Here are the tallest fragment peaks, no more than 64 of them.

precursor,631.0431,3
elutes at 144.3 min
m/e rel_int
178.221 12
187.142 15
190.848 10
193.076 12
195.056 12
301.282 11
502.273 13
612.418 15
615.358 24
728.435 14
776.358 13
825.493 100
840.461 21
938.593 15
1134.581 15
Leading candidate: MGPIGVTLALLPLLQQAR [90%]
Formula: C86H151N23O22S | Calculated mass: 1890.1125 Da | Error: -2.6 ppm | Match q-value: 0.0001 | Measured neutral mass: 1890.107 Da | Termini: one end was not made by the enzyme | Order not shown by the fragments: M1-A9, Q15-R18
Identified fragments:
* 502.27 = y4
* 615.36 = y5
* 728.44 = y6
* 825.49 = y7
* 840.46 = b9
* 938.59 = y8

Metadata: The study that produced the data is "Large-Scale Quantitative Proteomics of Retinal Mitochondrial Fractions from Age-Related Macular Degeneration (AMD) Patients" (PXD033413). Material from Homo sapiens was analysed. Sample details: material: retinal pigment epithelium, organelle-enriched fraction; clinical group: early AMD (Minnesota Grading System stage 2). The peptides result from digestion with trypsin. Note that the instrument was Orbitrap Fusion Lumos.